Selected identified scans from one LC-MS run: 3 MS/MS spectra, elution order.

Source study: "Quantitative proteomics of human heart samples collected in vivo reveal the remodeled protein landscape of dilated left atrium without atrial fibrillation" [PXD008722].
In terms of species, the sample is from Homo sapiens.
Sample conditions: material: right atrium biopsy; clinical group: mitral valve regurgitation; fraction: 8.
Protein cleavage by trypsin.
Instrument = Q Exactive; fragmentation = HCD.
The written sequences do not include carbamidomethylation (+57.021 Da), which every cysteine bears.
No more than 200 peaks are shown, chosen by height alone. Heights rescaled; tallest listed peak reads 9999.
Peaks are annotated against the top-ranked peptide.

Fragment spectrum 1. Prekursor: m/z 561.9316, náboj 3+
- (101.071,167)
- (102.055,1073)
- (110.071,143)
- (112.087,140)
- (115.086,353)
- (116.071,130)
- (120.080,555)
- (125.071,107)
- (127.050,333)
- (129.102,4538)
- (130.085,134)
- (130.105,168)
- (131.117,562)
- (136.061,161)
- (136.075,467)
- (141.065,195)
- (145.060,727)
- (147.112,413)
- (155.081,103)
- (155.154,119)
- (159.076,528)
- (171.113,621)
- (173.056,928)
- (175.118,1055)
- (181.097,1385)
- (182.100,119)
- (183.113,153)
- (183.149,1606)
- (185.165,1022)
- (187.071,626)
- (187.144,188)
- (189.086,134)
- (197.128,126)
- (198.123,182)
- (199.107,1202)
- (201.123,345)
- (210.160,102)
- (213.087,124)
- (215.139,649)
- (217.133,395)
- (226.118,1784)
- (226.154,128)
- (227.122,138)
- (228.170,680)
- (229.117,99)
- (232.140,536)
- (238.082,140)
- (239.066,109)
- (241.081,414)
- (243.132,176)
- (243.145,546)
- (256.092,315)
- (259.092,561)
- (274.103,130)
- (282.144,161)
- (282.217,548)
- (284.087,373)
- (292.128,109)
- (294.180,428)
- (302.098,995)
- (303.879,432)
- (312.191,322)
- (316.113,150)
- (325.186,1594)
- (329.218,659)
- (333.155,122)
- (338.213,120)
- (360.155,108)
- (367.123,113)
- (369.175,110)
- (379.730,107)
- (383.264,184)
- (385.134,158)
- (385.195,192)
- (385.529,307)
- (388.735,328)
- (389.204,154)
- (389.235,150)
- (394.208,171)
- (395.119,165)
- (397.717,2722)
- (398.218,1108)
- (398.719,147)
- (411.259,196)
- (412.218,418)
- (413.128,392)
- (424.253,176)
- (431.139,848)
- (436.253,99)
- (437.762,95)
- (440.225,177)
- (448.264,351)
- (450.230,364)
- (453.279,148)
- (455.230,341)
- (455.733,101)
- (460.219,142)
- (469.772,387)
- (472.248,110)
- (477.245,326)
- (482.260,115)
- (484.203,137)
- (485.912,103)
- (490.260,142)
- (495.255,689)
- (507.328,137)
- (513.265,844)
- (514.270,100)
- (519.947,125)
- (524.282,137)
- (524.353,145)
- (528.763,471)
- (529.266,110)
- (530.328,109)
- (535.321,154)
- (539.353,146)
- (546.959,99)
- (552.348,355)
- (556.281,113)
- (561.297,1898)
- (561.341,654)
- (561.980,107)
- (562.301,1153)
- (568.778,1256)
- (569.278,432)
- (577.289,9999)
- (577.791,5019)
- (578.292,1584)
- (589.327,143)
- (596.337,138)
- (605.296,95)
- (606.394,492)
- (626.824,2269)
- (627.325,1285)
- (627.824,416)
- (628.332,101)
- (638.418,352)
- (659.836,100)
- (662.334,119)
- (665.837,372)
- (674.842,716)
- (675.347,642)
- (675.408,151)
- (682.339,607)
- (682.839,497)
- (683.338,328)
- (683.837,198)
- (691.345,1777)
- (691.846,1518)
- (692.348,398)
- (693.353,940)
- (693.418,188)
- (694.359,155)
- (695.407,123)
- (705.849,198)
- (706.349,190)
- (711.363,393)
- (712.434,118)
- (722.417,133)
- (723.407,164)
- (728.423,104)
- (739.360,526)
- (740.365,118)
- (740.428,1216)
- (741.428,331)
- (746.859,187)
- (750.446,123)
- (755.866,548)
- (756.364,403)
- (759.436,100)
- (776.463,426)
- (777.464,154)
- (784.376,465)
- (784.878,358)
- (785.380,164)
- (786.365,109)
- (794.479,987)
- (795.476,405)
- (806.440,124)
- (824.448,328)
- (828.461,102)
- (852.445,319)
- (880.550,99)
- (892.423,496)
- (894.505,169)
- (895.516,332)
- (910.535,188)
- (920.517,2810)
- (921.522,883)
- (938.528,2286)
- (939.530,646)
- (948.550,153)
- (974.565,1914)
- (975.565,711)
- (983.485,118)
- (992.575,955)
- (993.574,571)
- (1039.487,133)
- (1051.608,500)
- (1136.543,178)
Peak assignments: 102.06 imm(E), 112.09 imm(R-NH3), 120.08 imm(F), 136.08 imm(Y), 145.06 a2, 173.06 b2, 175.12 y1, 274.10 a3, 284.09 b3-H2O, 302.10 b3, 316.11 GEE internal, 360.16 PFD internal, 389.20 y6-NH3^2, 397.72 y6^2, 398.22 y6^2 13C, 398.72 y6^2 13C2, 413.13 b4-H2O, 431.14 b4, 455.23 y7^2, 455.73 y7^2 13C, 524.28 y4, 528.76 y8^2, 529.27 y8^2 13C, 568.78 y9-NH3^2, 569.28 y9-NH3^2 13C, 577.29 y9^2, 577.79 y9^2 13C, 578.29 y9^2 13C2, 626.82 y10^2, 627.33 y10^2 13C, 627.82 y10^2 13C2, 682.34 y11-H2O^2, 682.84 y11-H2O^2 13C, 683.34 y11-H2O^2 13C2, 683.84 y11-H2O^2 13C3, 691.35 y11^2, 691.85 y11^2 13C, 692.35 y11^2 13C2, 746.86 y12-H2O^2, 755.87 y12^2, 756.36 y12^2 13C, 784.38 y13^2, 784.88 y13^2 13C, 785.38 y13^2 13C2, 892.42 y7-NH3, 1039.49 y8-NH3, 1136.54 y9-NH3
Best match: N[Deamidated]GEEVPFDNRVSYR selected as M+1 - very likely
Modified residues: deamidation on N1 | Chemical formula: C72H107N21O26 | Bonds covered: 10 of 13 | Protein's organism: Homo sapiens

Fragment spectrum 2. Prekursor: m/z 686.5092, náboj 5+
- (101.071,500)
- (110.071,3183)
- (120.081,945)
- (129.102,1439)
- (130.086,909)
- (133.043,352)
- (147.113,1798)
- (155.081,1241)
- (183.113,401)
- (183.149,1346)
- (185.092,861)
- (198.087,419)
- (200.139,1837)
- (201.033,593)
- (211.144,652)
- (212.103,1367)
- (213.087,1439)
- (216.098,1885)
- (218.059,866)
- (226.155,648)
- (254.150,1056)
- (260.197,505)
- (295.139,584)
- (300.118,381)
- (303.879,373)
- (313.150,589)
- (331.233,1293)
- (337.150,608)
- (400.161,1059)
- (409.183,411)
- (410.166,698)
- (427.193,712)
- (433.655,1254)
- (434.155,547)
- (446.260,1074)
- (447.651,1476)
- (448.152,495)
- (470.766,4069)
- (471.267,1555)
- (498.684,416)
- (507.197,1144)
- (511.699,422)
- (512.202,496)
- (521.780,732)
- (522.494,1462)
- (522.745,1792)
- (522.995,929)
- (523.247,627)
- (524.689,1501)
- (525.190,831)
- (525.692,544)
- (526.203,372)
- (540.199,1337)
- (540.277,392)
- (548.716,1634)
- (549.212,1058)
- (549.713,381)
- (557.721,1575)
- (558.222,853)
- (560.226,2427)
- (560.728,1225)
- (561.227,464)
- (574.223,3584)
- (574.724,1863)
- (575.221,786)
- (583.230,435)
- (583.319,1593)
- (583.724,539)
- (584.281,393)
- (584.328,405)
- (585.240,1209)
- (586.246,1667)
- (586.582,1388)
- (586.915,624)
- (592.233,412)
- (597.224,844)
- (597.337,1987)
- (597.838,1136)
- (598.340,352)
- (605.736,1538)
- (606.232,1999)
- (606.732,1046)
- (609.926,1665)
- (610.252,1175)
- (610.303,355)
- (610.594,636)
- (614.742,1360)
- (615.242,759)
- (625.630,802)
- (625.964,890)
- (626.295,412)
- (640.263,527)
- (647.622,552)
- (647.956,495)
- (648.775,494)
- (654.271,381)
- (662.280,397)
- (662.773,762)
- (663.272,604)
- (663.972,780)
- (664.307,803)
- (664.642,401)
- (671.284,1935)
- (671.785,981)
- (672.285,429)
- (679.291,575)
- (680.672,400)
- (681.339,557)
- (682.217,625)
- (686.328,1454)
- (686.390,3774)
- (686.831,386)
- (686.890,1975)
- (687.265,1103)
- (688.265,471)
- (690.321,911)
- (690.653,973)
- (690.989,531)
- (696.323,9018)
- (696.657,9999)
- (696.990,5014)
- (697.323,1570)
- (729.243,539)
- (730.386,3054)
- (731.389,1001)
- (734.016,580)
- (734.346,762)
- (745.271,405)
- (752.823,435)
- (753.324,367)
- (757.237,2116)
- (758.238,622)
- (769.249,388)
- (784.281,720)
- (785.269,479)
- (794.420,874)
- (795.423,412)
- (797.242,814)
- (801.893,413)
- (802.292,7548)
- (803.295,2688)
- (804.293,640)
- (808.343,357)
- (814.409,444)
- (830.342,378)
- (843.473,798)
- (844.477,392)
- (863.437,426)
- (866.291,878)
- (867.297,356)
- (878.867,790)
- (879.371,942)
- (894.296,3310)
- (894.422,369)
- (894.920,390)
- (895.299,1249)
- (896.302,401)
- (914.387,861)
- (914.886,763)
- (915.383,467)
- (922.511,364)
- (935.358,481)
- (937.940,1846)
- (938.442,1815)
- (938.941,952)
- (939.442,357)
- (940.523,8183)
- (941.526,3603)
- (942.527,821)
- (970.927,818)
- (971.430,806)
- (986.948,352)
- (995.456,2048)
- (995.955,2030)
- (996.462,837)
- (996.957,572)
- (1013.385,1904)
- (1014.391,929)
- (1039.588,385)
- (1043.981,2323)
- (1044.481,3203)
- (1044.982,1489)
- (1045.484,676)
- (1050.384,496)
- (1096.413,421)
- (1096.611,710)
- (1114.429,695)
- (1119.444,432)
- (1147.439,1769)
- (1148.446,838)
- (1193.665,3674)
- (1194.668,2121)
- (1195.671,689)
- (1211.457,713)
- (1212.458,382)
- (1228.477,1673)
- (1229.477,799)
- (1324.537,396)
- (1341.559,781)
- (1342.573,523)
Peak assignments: 101.07 imm(Q), 110.07 imm(H), 120.08 imm(F), 129.10 y1-H2O, 130.09 y1-NH3, 133.04 imm(C(cam)), 147.11 y1, 155.08 PG internal, 183.15 LP-CO internal, 185.09 DP-CO internal, 198.09 NT-H2O internal, 211.14 LP internal, 212.10 PN internal, 213.09 DP internal, 216.10 NT internal, 218.06 b2, 254.15 PGV internal, 260.20 y2, 295.14 PNT-H2O internal, 300.12 PDS internal, 313.15 PNT internal, 331.23 y3, 400.16 HFD internal, 427.19 PNTN internal, 446.26 y4, 470.77 y8^2, 471.27 y8^2 13C, 498.68 b9-NH3^2, 507.20 b9^2, 512.20 a5, 540.20 b5, 540.28 PNTNL internal, 548.72 b10-H2O^2, 549.21 b10-H2O^2 13C, 549.71 b10-H2O^2 13C2, 557.72 b10^2, 558.22 b10^2 13C, 583.32 y5, 597.34 y11^2, 597.84 y11^2 13C, 598.34 y11^2 13C2, 605.74 b11-H2O^2, 606.23 b11-NH3^2, 606.73 b11-NH3^2 13C, 614.74 b11^2, 615.24 b11^2 13C, 625.63 y16^3, 625.96 y16^3 13C, 626.30 y16^3 13C2, 662.28 b12-H2O^2, 662.77 b12-NH3^2, 663.27 b12-NH3^2 13C, 663.97 y17^3, 664.31 y17^3 13C, 664.64 y17^3 13C2, 671.28 b12^2, 671.79 b12^2 13C, 672.29 b12^2 13C2, 681.34 PIFHDA internal, 696.32 y18^3, 696.66 y18^3 13C, 696.99 y18^3 13C2, 697.32 y18^3 13C3, 730.39 y6, 731.39 y6 13C, 734.02 y19^3, 734.35 y19^3 13C, 757.24 PDSCCH internal, 758.24 PDSCCH internal 13C, 784.28 b7-H2O, 785.27 b7-NH3, 802.29 b7, 803.30 b7 13C, 804.29 b7 13C2, 814.41 y14^2, 843.47 y7, 844.48 y7 13C, 894.42 y15^2, 894.92 y15^2 13C, 922.51 y8-H2O, 937.94 y16^2, 938.44 y16^2 13C, 938.94 y16^2 13C2, 939.44 y16^2 13C3, 940.52 y8, 941.53 y8 13C, 942.53 y8 13C2, 986.95 y17-NH3^2, 995.46 y17^2, 995.96 y17^2 13C, 996.46 y17^2 13C2, 996.96 y17^2 13C3, 1013.39 b9, 1014.39 b9 13C, 1039.59 y9, 1043.98 y18^2, 1044.48 y18^2 13C, 1044.98 y18^2 13C2, 1045.48 y18^2 13C3, 1096.61 y10, 1114.43 b10, 1193.67 y11, 1194.67 y11 13C, 1195.67 y11 13C2, 1211.46 b11-NH3, 1212.46 b11-NH3 13C, 1228.48 b11, 1229.48 b11 13C, 1324.54 b12-NH3, 1341.56 b12, 1342.57 b12 13C
Best match: GCGQHFDPNTNLPDSCCHHPGVPIFHDALK selected as M+1 - near certain
Modified residues: only the fixed ones | Chemical formula: C147H215N45O45S3 | Bonds covered: 22 of 29 | Protein's organism: Homo sapiens

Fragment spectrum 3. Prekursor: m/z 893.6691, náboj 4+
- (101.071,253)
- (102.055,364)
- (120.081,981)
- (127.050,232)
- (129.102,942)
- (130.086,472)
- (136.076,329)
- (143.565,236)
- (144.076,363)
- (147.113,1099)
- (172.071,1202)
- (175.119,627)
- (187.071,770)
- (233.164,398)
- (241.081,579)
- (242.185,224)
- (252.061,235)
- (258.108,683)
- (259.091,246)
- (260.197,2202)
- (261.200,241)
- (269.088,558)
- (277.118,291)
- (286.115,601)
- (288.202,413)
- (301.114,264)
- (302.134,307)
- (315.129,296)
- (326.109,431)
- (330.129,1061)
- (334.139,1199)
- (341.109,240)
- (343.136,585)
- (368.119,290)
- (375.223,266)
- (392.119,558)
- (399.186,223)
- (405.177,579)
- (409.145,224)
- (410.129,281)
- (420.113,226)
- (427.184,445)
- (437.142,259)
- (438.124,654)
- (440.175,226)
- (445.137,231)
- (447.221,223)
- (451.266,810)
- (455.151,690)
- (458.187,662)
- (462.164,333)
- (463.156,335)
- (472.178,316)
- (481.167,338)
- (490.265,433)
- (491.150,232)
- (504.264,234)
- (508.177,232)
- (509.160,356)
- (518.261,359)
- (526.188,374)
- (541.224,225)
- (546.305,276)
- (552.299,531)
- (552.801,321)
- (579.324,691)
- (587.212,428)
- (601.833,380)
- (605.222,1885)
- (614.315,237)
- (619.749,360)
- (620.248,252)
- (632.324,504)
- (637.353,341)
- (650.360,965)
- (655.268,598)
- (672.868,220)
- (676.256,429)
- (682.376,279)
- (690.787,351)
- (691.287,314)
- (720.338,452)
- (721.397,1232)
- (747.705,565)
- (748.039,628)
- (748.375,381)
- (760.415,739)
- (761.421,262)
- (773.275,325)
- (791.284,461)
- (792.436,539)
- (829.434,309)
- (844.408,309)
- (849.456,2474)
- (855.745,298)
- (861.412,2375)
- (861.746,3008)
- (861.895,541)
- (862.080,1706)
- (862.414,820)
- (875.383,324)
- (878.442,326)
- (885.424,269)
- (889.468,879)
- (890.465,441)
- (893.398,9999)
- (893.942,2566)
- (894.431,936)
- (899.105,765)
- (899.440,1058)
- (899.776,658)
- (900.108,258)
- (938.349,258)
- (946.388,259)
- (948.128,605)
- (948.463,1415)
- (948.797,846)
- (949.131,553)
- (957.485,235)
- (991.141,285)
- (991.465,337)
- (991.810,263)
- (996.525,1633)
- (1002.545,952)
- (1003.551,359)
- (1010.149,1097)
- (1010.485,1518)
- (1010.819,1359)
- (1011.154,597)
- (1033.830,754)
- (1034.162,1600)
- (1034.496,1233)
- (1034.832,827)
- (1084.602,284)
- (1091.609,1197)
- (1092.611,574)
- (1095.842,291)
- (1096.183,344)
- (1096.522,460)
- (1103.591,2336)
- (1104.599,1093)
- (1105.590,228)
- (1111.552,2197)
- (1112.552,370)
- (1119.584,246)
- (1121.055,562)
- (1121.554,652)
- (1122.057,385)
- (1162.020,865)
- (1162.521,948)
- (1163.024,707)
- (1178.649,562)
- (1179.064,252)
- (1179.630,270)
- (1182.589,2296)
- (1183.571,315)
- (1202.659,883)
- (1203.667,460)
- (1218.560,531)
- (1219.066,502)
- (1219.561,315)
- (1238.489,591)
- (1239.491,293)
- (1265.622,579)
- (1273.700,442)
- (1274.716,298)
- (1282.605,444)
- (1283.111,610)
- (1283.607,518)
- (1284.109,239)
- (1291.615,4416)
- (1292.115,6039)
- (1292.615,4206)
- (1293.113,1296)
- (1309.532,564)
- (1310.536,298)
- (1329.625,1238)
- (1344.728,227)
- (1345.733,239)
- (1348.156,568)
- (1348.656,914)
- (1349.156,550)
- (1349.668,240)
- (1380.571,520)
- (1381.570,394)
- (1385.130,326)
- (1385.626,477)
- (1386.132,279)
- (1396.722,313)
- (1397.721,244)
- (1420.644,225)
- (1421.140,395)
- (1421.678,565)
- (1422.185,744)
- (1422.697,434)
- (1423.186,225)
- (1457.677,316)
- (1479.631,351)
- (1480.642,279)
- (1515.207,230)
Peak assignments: 101.07 imm(Q), 102.06 imm(E), 120.08 imm(F), 129.10 y1-H2O, 130.09 y1-NH3, 136.08 imm(Y), 144.08 a2, 147.11 y1, 172.07 b2, 187.07 GE internal, 242.19 y2-H2O, 258.11 QE internal, 260.20 y2, 261.20 y2 13C, 269.09 b3-NH3, 277.12 EF internal, 286.12 b3, 301.11 NGE internal, 315.13 GEAG internal, 326.11 b4-NH3, 334.14 GEF internal, 343.14 b4, 375.22 y3, 405.18 AGEF internal, 447.22 GEFL internal, 455.15 b5-NH3, 472.18 b5, 504.26 y4, 526.19 b6-NH3, 552.30 y9^2, 552.80 y9^2 13C, 601.83 y10^2, 614.32 y5-H2O, 632.32 y5, 637.35 y11^2, 672.87 y12^2, 747.71 y19^3, 748.04 y19^3 13C, 748.38 y19^3 13C2, 760.42 y6, 761.42 y6 13C, 861.41 y22^3, 861.75 y22^3 13C, 862.08 y22^3 13C2, 862.41 y22^3 13C3, 889.47 y7, 890.47 y7 13C, 899.11 y23^3, 899.44 y23^3 13C, 899.78 y23^3 13C2, 900.11 y23^3 13C3, 948.13 y24^3, 948.46 y24^3 13C, 948.80 y24^3 13C2, 949.13 y24^3 13C3, 991.14 y25^3, 1002.55 y8, 1003.55 y8 13C, 1010.15 y26^3, 1010.49 y26^3 13C, 1010.82 y26^3 13C2, 1011.15 y26^3 13C3, 1033.83 y27^3, 1034.16 y27^3 13C, 1034.50 y27^3 13C2, 1034.83 y27^3 13C3, 1095.84 y29^3, 1096.18 y29^3 13C, 1096.52 y29^3 13C2, 1103.59 y9, 1104.60 y9 13C, 1121.06 y19^2, 1121.55 y19^2 13C, 1122.06 y19^2 13C2, 1202.66 y10, 1203.67 y10 13C, 1273.70 y11, 1282.61 y22-H2O^2, 1283.11 y22-H2O^2 13C, 1283.61 y22-H2O^2 13C2, 1284.11 y22-H2O^2 13C3, 1291.62 y22^2, 1292.12 y22^2 13C, 1292.62 y22^2 13C2, 1293.11 y22^2 13C3, 1344.73 y12, 1345.73 y12 13C, 1348.16 y23^2, 1348.66 y23^2 13C, 1349.16 y23^2 13C2, 1349.67 y23^2 13C3, 1421.68 y24^2, 1422.19 y24^2 13C, 1422.70 y24^2 13C2
Best match: NGNGEAGEFLPEDFRDGEYEAAVTLEKQEDLK selected as M+1 - near certain
Modified residues: none | Chemical formula: C154H232N40O58 | Bonds covered: 22 of 31 | Protein's organism: Homo sapiens